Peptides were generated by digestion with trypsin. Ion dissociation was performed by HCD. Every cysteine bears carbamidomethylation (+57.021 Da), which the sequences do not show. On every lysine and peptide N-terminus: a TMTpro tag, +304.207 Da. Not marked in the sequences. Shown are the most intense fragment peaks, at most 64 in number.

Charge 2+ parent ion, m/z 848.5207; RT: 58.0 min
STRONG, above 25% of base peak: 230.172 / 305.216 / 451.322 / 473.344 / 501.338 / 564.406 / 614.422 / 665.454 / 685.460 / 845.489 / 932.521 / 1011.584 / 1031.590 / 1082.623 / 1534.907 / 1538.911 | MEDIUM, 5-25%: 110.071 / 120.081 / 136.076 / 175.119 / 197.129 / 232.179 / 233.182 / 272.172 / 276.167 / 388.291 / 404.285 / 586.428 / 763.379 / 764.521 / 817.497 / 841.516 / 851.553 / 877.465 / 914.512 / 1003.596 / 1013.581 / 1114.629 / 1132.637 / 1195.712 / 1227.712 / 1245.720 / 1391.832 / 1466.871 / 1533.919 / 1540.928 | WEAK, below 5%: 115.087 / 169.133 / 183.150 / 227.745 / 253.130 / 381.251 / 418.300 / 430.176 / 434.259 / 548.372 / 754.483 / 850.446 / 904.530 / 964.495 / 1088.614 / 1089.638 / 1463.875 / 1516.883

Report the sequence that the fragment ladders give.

Precursor record: m/z 848.5207 | charge 2+ | neutral mass 1695.027 Da.

y series (read from the C-terminus; start 19.018, water plus a proton):
y1 451.322: +432.304 = K(+304.21)
y2 564.406: +113.084 = L/I
y3 665.454: +101.048 = T
y4 764.521: +99.067 = V
y5 851.553: +87.032 = S
y6 1011.584: +160.031 = C(+57.02)
y7 1082.623: +71.039 = A
y8 1195.712: +113.089 = L/I
What remains between the final y ion and the whole peptide (MH+)? 500.32 = a gap that could be P + V, after taking off the terminal +304.21

b ions, from the N-terminus, starting at a proton (1.007):
b2 501.338: +500.331 = a gap that could be P + V, after taking off the terminal +304.21
b3 614.422: +113.084 = L/I
b4 685.460: +71.038 = A
b5 845.489: +160.029 = C(+57.02)
b6 932.521: +87.032 = S
b7 1031.590: +99.069 = V
b8 1132.637: +101.047 = T
b9 1245.720: +113.083 = L/I
Difference between MH+ less water and the last b ion: 432.30 = K(+304.21)

Partial sequence: <500.331>LACSVTLK. L is written for L/I.

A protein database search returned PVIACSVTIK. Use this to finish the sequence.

500.331 = [TMTpro]-PV (calculated 500.328)
Whole peptide: calculated 1695.025 Da, measured 1695.027.

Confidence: high, 99%
Peak annotations: 305.216 cleaved tag | 451.322 y1 | 473.344 a2 | 501.338 b2 | 564.406 y2 | 586.428 a3 | 614.422 b3 | 665.454 y3 | 685.460 b4 | 764.521 y4 | 817.497 a5 | 845.489 b5 | 851.553 y5 | 904.530 a6 | 914.512 b6-H2O | 932.521 b6 | 1003.596 a7 | 1011.584 y6 | 1013.581 b7-H2O | 1031.590 b7 | 1082.623 y7 | 1114.629 b8-H2O | 1132.637 b8 | 1195.712 y8 | 1227.712 b9-H2O | 1245.720 b9